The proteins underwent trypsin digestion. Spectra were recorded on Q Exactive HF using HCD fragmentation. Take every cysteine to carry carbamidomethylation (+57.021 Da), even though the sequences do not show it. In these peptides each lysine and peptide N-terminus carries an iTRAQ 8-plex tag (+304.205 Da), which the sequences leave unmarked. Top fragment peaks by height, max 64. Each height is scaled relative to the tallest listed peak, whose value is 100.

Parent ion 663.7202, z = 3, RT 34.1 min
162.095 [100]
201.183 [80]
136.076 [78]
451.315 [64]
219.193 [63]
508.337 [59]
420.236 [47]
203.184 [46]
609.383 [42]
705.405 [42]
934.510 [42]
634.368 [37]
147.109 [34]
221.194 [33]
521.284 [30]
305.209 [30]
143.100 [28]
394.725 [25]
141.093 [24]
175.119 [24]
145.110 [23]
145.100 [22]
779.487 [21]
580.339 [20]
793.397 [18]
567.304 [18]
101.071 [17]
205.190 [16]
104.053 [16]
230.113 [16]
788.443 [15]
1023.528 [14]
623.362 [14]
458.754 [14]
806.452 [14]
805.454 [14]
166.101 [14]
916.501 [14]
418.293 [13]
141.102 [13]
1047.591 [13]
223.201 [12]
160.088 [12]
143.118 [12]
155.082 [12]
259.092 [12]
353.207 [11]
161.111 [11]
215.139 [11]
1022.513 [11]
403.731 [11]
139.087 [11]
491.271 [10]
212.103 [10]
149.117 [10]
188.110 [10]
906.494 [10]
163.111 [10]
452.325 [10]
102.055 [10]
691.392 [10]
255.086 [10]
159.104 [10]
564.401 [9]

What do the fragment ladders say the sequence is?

Neutral mass 1988.139 Da (precursor m/z 663.7202, 3+).

y ladder, starting at 19.018 for water plus a proton, read from the C-terminus:
y1 451.315: +432.297 = K(+304.21)
y2 508.337: +57.022 = G
y3 609.383: +101.046 = T
y5 779.487: +170.104 = possibly A + V, or G + L/I (order not shown)
Gap from the last y ion to MH+: 1209.66 = an unassigned stretch

b series | from N-terminus | start H+ (1.007):
b1 420.236: +419.229 = D with the terminal +304.21
b2 521.284: +101.048 = T
b3 634.368: +113.084 = L/I
b4 705.405: +71.037 = A
b5 806.452: +101.047 = T
b6 934.510: +128.058 = Q
b7 1047.591: +113.081 = L/I

b 1047.591 plus y 779.487 differs from the neutral mass plus two protons by 163.08 = Y

What the steps support is DTLATQLY<170.104>TGK; they leave the rest open. Each L may be isoleucine.

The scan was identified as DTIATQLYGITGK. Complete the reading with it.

170.104 Da is GI, whose residues add up to 170.106.
Total: 1988.140 Da calculated, 1988.139 Da from the precursor.

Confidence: firm, 99%
Peak assignments: 101.071 Q immonium | 136.076 Y immonium | 305.209 whole tag | 420.236 b1 | 451.315 y1 | 508.337 y2 | 521.284 b2 | 609.383 y3 | 634.368 b3 | 705.405 b4 | 779.487 y5 | 788.443 b5-H2O | 806.452 b5 | 916.501 b6-H2O | 934.510 b6 | 1047.591 b7